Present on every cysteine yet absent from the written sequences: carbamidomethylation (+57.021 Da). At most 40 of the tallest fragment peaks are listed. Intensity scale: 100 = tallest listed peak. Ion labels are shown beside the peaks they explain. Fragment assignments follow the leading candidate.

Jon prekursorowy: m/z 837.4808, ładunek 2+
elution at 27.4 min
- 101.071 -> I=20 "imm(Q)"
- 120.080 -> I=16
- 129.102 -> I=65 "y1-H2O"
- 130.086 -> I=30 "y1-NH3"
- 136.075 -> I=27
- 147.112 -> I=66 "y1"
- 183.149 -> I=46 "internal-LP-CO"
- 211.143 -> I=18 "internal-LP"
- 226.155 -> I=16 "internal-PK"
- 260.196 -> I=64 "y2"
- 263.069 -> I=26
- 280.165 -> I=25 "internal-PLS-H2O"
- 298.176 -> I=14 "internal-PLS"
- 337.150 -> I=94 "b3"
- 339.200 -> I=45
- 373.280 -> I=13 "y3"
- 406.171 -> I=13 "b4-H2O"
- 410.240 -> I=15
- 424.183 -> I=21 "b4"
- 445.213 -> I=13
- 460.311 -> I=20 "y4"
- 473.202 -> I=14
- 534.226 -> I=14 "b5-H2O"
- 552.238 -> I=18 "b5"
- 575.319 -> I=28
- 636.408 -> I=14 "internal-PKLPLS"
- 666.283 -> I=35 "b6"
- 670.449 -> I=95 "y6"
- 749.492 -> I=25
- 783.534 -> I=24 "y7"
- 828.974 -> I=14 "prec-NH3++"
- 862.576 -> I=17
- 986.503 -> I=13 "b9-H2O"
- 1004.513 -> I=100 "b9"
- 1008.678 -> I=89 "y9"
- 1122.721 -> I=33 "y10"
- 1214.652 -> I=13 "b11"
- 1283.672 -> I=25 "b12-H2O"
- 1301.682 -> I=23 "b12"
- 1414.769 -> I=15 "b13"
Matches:
#1 (pyro)-QPQSQNPKLPLSILK, probability 0.99
Elemental formula: C76H128N20O22
Precursor error: -2.5 ppm
Matched intensity: 82%
Backbone bonds with an ion: 10 of 14
Precursor neutral mass: 1672.947 Da
Stretches of unproven order: Q1-Q3, P7-K8, P10-L11

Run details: Protein cleavage by trypsin. The mass spectrometer used for acquisition was Orbitrap Exploris 480.